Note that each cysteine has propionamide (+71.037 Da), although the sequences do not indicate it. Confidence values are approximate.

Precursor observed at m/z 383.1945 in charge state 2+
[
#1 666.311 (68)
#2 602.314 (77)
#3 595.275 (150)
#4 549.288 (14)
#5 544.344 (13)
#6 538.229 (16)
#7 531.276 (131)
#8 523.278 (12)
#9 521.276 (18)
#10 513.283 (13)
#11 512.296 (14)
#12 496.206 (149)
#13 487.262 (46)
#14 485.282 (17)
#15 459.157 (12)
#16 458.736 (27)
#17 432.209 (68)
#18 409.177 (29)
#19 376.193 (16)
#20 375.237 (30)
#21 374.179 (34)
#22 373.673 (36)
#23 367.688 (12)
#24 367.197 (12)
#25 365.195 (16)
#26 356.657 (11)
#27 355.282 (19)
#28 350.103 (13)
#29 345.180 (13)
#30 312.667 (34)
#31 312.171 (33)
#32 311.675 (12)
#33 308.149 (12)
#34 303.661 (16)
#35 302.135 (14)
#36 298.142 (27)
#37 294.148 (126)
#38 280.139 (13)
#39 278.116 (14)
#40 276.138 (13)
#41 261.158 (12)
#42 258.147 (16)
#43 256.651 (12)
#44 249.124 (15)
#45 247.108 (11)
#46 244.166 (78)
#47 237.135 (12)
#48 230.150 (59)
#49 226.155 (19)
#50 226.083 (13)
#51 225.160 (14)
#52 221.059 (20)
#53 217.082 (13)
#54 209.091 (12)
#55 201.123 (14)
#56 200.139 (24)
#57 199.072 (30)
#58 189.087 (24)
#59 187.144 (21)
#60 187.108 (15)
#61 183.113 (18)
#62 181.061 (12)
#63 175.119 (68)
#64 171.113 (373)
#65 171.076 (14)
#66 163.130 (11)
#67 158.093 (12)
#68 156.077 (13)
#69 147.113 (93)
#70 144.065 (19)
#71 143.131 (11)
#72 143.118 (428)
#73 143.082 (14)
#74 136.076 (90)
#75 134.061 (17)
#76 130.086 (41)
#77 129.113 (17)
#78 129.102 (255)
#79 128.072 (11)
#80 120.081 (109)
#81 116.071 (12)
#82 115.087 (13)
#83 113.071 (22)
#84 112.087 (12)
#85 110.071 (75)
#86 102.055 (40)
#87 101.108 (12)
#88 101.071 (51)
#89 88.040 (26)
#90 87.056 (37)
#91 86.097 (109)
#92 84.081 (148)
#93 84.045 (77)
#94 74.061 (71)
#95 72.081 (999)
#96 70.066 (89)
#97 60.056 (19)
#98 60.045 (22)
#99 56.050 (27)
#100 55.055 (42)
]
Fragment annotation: y1 147.113, y2 294.148, y3 409.177, y4 496.206, y5 595.275, y5++ 298.142, y6 666.311, b2 171.113, y1-H2O 129.102, y1-NH3 130.086, y2-CH4SO 230.150, y2-H2O 276.138, y4-CH4SO 432.209, y5-CH4SO 531.276, y6-CH4SO 602.314, a2 143.118, VS internal 187.108, VSD internal 302.135, SDM[Oxidation] internal 350.103, Imm-S 60.045, Imm-V 72.081, Imm-K-NH3 84.081, Imm-D 88.040, Imm-K 101.108
Match: VAVSDM[Oxidation]K (99%)
Molecular formula: C31H56N8O12S; Precursor mass error: +0.8 ppm; Explained intensity: 62%; Protein: Cytoplasmic aconitate hydratase (ACO1, Q0VCU1); Protein positions: 380-386; Species: Bos taurus; Observed mass: 764.374 Da; Order not shown by the fragments: none

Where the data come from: Derived from Bos taurus. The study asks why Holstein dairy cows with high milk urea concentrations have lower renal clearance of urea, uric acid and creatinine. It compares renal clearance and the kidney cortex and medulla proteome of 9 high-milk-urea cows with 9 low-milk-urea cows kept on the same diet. Proteolysis: trypsin. Acquisition instrument: Q Exactive HF.